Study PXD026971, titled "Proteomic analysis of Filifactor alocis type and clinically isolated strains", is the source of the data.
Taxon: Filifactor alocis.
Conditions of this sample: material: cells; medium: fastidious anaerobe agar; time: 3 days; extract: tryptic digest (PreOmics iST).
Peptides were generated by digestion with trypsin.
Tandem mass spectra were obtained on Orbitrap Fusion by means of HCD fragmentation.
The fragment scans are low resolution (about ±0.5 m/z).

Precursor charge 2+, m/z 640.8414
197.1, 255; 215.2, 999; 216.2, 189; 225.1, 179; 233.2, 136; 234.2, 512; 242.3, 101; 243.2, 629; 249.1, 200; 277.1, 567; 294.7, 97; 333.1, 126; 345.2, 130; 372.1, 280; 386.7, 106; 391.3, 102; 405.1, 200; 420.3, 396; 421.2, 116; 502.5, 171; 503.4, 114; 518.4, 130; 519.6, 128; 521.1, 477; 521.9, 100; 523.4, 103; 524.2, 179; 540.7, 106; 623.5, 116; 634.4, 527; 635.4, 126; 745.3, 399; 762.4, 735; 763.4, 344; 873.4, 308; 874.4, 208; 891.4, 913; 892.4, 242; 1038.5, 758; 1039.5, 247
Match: ELFEQLTSVSK (near certain, 99%)
Modifications: none; Calculated mass: 1279.6660 Da; Error: +1.8 ppm; Bonds covered: 7 of 10; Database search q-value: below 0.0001; Protein match: Holliday junction branch migration complex subunit RuvA (ruvA, D6GTP8); Organism: Filifactor alocis
Peaks accounted for:
215.2  a2
225.1  b2-18
234.2  y2
243.2  b2
333.1  y3
372.1  b3-18
420.3  y4
421.2  y4 isotope
634.4  y6
635.4  y6 isotope
762.4  y7
763.4  y7 isotope
891.4  y8
892.4  y8 isotope
1038.5  y9
1039.5  y9 isotope